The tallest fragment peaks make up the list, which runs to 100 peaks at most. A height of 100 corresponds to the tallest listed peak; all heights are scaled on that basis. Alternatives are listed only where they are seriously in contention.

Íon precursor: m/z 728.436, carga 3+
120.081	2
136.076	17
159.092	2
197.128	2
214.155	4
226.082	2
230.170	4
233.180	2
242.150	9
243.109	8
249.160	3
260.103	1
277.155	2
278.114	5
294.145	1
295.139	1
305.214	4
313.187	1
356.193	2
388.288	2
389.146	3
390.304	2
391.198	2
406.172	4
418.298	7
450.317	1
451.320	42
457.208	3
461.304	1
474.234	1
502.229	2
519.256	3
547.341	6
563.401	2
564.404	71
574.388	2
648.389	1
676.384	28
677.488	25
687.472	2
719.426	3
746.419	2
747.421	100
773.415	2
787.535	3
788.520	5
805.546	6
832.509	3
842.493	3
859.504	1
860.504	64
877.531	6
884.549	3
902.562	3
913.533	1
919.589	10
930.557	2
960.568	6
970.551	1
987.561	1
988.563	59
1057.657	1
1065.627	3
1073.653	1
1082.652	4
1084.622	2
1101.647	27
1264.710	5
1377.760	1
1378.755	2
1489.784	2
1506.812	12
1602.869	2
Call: (tmtpro)-IEEALQLYNQIIK(tmtpro) (confidence 99%)
Modifications: a TMTpro tag on the N-terminus and a TMTpro tag on K13
Elemental formula: C88[13C]14H169N19[15N]4O28
Calculated mass: 2182.2859 Da
Bond coverage: 12 of 12
Precursor neutral mass: 2182.286 Da
Order taken from the database: none
Identified fragments: y_1 (451.320); y_2 (564.404); y_3 (677.488); y_4 (805.546); y_5 (919.589); y_6 (1082.652); b_1 (418.298); b_2 (547.341); b_3 (676.384); b_4 (747.421); b_5 (860.504); b_6 (988.563); b_7 (1101.647); b_8 (1264.710); b_9 (1378.755); b_10 (1506.812); y_4-H2O (787.535); y_4-NH3 (788.520); y_5-NH3 (902.562); y_6-NH3 (1065.627); b_5-H2O (842.493); b_6-H2O (970.551); b_7-NH3 (1084.622); b_10-NH3 (1489.784); b_11-NH3 (1602.869); a_1 (390.304); a_3 (648.389); a_4 (719.426); a_5 (832.509); a_6 (960.568); a_7 (1073.653); LQ-CO internal (214.155); LQ internal (242.150); NQ internal (243.109); LY-CO internal (249.160); LY internal (277.155); YN internal (278.114); ALQ internal (313.187); NQI internal (356.193); LYN internal (391.198); YNQ internal (406.172); QLYN internal (519.256); imm. Y (136.076); cleaved tag (305.214)

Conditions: Organism(s): Rattus norvegicus. The sample: material: hippocampus; time: young adult (8 weeks old at start); tmt mix: ethanol gavage and water gavage rats; fraction: 15. The digesting enzyme was trypsin. The spectra were recorded on Q Exactive HF.